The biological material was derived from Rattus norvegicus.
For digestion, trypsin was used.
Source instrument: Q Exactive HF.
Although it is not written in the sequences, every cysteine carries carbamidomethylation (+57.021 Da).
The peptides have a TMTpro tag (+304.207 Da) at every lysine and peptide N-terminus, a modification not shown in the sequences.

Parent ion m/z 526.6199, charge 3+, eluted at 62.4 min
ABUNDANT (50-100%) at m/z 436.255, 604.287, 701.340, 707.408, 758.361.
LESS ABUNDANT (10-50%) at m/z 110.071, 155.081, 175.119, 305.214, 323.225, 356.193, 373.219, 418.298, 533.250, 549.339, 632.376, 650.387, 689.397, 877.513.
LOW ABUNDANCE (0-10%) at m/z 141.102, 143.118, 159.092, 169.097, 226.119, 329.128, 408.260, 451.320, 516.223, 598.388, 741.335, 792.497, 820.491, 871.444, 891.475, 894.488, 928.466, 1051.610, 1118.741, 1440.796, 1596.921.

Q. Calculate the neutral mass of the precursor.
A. It comes to 1576.838 Da, via (m/z − 1.00728) × 3.

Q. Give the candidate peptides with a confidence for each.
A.
1. MLTGLGPACPTR (confidence 0.99)

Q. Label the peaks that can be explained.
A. 175.12 -> y1+, 373.22 -> y3+, 533.25 -> y4+, 604.29 -> y5+, 701.34 -> y6+, 758.36 -> y7+, 871.44 -> y8+, 928.47 -> y9+, 436.26 -> b1+, 549.34 -> b2+, 650.39 -> b3+, 707.41 -> b4+, 820.49 -> b5+, 877.51 -> b6+, 356.19 -> y3-NH3+, 516.22 -> y4-NH3+, 741.34 -> y7-NH3+, 632.38 -> b3-H2O+, 689.40 -> b4-H2O+, 408.26 -> a1+, 792.50 -> a5+, 141.10 -> internal PA-CO, 155.08 -> internal GP, 169.10 -> internal PA, 226.12 -> internal GPA, 329.13 -> internal PAC, 305.21 -> intact tag

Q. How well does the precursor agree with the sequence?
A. From the calculated m/z, 526.6203, an error of -0.7 ppm follows.

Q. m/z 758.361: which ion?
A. At m/z 758.361: y7+, corresponding to the last 7 residues (GPACPTR), charge 1+.

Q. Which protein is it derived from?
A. Microtubule-associated protein 1A (Map1a, P34926), residues 1941 to 1952; it is shared, with other genes numbering 1.

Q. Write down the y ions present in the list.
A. y1, y3, y4, y5, y6, y7, y8 and y9.